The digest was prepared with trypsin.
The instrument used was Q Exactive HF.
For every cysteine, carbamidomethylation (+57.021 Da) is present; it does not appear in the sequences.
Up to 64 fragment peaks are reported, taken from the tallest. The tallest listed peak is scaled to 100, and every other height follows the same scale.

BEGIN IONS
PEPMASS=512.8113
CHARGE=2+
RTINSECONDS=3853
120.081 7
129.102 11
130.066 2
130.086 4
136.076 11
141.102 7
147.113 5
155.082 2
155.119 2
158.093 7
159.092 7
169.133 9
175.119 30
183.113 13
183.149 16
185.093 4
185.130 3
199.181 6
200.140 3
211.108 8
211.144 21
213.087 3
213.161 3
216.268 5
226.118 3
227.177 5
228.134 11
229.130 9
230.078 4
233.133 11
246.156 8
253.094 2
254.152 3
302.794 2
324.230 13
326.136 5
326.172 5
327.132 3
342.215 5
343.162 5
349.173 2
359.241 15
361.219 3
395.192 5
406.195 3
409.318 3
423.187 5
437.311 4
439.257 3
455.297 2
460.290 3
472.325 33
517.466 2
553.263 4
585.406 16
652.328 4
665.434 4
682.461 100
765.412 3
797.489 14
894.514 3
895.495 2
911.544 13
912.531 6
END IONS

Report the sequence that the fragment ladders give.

Precursor at m/z 512.8113 and 2+, hence neutral mass 1023.608 Da.

y series, read from the C-terminus, beginning at water plus a proton (19.018):
y1 175.119: +156.101 = R
y2 246.156: +71.037 = A
y3 359.241: +113.085 = L/I
y4 472.325: +113.084 = L/I
y5 585.406: +113.081 = L/I
y6 682.461: +97.055 = P
y7 797.489: +115.028 = D
From the last y ion to the whole peptide (MH+): 227.13 = possibly A + R, or L/I + N, or Q + V

From a start of one proton (1.007), the b ions read from the N-terminal end:
b2 228.134: +227.127 = possibly A + R, or L/I + N, or Q + V
b3 343.162: +115.028 = D

Putting the steps together: [227.127 Da]DPLLLAR. This is not a full sequence. L stands for leucine or isoleucine, which have the same mass.

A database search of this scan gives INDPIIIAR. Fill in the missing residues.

Gap 227.127 -> IN (227.127)
Whole peptide: calculated 1023.608 Da, measured 1023.608.

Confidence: 0.99
Ions assigned: y(1)+ (175.119), y(2)+ (246.156), y(3)+ (359.241), y(4)+ (472.325), y(5)+ (585.406), y(6)+ (682.461), y(7)+ (797.489), b(2)+ (228.134), b(3)+ (343.162), y(1)-NH3+ (158.093), y(2)-NH3+ (229.130), y(3)-NH3+ (342.215), y(4)-NH3+ (455.297), y(6)-NH3+ (665.434), b(2)-NH3+ (211.108), b(3)-NH3+ (326.136), b(4)-NH3+ (423.187), a(2)+ (200.140), internal PI-CO (183.149), internal DP-CO (185.093), internal IA (185.130), internal II-CO (199.181), internal PI (211.144), internal DP (213.087), internal II (227.177), internal ND (230.078), internal PII (324.230), internal DPI (326.172), internal NDP (327.132), internal PIII (437.311), internal DPII (439.257)